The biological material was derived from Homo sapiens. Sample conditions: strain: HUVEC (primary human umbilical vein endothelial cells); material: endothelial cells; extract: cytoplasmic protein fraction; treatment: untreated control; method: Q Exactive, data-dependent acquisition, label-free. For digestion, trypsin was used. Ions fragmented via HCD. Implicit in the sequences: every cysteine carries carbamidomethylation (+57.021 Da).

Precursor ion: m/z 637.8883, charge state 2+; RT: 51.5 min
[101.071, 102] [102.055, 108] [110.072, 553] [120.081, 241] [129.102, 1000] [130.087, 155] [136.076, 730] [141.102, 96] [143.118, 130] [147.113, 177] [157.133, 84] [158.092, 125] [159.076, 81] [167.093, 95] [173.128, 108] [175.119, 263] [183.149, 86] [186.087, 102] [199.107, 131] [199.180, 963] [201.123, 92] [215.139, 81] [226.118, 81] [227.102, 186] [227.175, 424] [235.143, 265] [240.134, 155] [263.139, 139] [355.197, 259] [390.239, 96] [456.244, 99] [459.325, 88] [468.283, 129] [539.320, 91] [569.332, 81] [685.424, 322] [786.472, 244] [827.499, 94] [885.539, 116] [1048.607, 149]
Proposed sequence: LIYVTPEKIAK
Confidence: very high
Mods: none | Elemental formula: C61H103N13O16 | Precursor mass error: -2.0 ppm | Cleavages seen: 6 of 10 | Organism: Homo sapiens | Measured neutral mass: 1273.762 Da | Residues whose order the peaks leave open: P6-E7, K8-A10
Peak identities: y(1) = 147.113 | y(4) = 459.325 | y(6) = 685.424 | y(7) = 786.472 | y(8) = 885.539 | y(9) = 1048.607 | b(2) = 227.175 | b(3) = 390.239 | y(1)-H2O = 129.102 | y(1)-NH3 = 130.087 | y(2)-NH3 = 201.123 | a(2) = 199.180 | TP internal = 199.107 | PE internal = 227.102 | YV-CO internal = 235.143 | YV internal = 263.139 | PEK internal = 355.197 | TPEK internal = 456.244 | PEKI internal = 468.283 | PEKIA internal = 539.320 | Imm-E = 102.055 | Imm-Y = 136.076